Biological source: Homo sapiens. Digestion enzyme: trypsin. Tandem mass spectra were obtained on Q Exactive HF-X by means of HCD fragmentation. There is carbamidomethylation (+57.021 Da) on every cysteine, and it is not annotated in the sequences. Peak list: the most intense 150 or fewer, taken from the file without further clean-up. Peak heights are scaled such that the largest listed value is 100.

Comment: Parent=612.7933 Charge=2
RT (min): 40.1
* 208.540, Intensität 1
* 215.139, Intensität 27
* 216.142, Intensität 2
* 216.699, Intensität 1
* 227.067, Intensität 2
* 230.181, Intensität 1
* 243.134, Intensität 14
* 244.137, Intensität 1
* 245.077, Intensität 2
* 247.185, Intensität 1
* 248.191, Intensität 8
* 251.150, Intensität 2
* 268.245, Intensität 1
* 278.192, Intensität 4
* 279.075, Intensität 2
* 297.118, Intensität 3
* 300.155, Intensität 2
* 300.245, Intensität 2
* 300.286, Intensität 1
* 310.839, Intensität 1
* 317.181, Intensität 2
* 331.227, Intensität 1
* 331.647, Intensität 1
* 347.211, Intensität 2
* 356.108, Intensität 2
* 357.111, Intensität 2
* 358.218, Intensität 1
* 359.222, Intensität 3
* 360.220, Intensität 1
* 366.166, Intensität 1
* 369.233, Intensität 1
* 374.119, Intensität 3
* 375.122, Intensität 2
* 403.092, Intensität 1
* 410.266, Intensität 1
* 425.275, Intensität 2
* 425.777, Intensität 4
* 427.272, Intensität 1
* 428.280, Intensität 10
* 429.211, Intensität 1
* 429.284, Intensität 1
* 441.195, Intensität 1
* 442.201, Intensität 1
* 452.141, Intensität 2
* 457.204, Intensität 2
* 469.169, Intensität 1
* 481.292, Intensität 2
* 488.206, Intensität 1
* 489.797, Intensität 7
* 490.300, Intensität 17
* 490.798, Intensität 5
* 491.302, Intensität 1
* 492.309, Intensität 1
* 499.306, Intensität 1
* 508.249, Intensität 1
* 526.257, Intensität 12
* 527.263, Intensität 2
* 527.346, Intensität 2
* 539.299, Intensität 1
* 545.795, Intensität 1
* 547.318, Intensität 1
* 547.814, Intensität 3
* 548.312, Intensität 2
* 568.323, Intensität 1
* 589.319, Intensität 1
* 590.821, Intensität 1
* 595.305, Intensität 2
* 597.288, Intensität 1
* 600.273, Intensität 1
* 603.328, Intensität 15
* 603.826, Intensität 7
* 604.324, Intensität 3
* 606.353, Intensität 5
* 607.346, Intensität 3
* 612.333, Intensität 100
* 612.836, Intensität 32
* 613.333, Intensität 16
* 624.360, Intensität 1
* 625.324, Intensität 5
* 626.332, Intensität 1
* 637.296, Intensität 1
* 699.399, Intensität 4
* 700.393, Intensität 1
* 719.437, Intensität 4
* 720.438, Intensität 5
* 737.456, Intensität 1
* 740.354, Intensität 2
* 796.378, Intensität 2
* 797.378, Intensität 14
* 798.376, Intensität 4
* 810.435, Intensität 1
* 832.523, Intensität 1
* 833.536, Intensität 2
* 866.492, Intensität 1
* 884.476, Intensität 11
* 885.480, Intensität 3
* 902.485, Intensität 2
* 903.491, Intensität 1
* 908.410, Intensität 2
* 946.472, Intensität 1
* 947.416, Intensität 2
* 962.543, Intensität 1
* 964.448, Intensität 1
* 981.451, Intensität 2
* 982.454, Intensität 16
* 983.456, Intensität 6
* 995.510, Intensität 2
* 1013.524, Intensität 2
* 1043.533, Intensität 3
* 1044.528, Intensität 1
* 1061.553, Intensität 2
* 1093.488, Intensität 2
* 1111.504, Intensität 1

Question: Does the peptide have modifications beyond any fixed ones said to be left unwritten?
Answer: Yes, it is modified: phosphorylation on T9 and a SILAC label on K11.

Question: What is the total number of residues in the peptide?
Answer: Number of residues: 11.

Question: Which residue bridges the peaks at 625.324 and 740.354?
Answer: Peak-to-peak difference 115.030; matches aspartate (D), residue mass 115.027.

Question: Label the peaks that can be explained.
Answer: 248.191 = y2 | 429.211 = y3 | 526.257 = y4 | 625.324 = y5 | 740.354 = y6 | 797.378 = y7 | 982.454 = y9 | 1111.504 = y10 | 243.134 = b2 | 300.155 = b3 | 600.273 = b6 | 796.378 = b8 | 230.181 = y2-H2O | 331.227 = y3-H3PO4 | 428.280 = y4-H3PO4 | 508.249 = y4-H2O | 527.346 = y5-H3PO4 | 699.399 = y7-H3PO4 | 908.410 = y8-NH3 | 884.476 = y9-H3PO4 | 964.448 = y9-H2O | 1013.524 = y10-H3PO4 | 1093.488 = y10-H2O | 215.139 = a2 | 279.075 = internal PT[Phospho] | 216.142 = a2 isotope | 244.137 = b2 isotope | 429.284 = y4-H3PO4 isotope | 527.263 = y4 isotope | 626.332 = y5 isotope | 798.376 = y7 isotope | 885.480 = y9-H3PO4 isotope | 983.456 = y9 isotope

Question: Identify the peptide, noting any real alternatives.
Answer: LEGQGDVPT[Phospho]PK[Label:2H(4)]
How sure: near certain, 99%

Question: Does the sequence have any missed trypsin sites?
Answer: No missed cleavages.